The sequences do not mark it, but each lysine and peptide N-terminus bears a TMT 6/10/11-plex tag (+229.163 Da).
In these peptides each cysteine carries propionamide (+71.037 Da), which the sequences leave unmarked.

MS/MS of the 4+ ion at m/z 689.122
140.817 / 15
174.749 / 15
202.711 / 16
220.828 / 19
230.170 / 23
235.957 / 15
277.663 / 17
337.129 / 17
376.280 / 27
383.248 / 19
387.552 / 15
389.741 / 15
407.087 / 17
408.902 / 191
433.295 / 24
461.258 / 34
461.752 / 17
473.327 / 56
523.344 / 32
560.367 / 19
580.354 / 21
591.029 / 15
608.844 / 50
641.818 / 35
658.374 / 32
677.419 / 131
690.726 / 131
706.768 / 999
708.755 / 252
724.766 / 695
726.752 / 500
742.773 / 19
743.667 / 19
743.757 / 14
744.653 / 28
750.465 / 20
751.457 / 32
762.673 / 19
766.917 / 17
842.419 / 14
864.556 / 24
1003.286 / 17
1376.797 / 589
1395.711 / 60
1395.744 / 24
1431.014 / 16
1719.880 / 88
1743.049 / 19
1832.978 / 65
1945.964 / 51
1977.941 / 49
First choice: VVCNHEHYIPLNLPM[Oxidation]PFGK 0.90
Modified residues: oxidation on M15
Calculated monoisotopic mass: 2752.4599 Da
Share of listed intensity explained: 11%
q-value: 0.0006
Order not fixed by the main ion series: V1-Y8, P10-N12, P14-M15, P16-F17
Peak labels:
140.817 / 15 "?"
174.749 / 15 "?"
202.711 / 16 "?"
220.828 / 19 "?"
230.170 / 23 "intact tag"
235.957 / 15 "?"
277.663 / 17 "?"
337.129 / 17 "?"
376.280 / 27 "y1"
383.248 / 19 "?"
387.552 / 15 "?"
389.741 / 15 "?"
407.087 / 17 "?"
408.902 / 191 "?"
433.295 / 24 "y2"
461.258 / 34 "y6^2"
461.752 / 17 "?"
473.327 / 56 "?"
523.344 / 32 "?"
560.367 / 19 "?"
580.354 / 21 "?"
591.029 / 15 "?"
608.844 / 50 "?"
641.818 / 35 "b8^2"
658.374 / 32 "?"
677.419 / 131 "y4"
690.726 / 131 "?"
706.768 / 999 "?"
708.755 / 252 "?"
724.766 / 695 "?"
726.752 / 500 "?"
742.773 / 19 "?"
743.667 / 19 "?"
743.757 / 14 "?"
744.653 / 28 "?"
750.465 / 20 "?"
751.457 / 32 "?"
762.673 / 19 "?"
766.917 / 17 "?"
842.419 / 14 "?"
864.556 / 24 "?"
1003.286 / 17 "?"
1376.797 / 589 "?"
1395.711 / 60 "b9"
1395.744 / 24 "?"
1431.014 / 16 "?"
1719.880 / 88 "b12"
1743.049 / 19 "?"
1832.978 / 65 "b13"
1945.964 / 51 "?"
1977.941 / 49 "?"

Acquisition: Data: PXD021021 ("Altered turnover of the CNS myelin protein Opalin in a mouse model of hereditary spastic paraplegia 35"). Origin (species): Mus musculus. Sample conditions: material: brain myelin; mixed conditions: wild type and FA2H knockout at 6, 13 and 17 months. Protease for the digest: trypsin. The mass spectrometer used for acquisition was LTQ Orbitrap Velos. Multiply charged fragments may be listed at their singly charged m/z, since the data were charge-deconvoluted.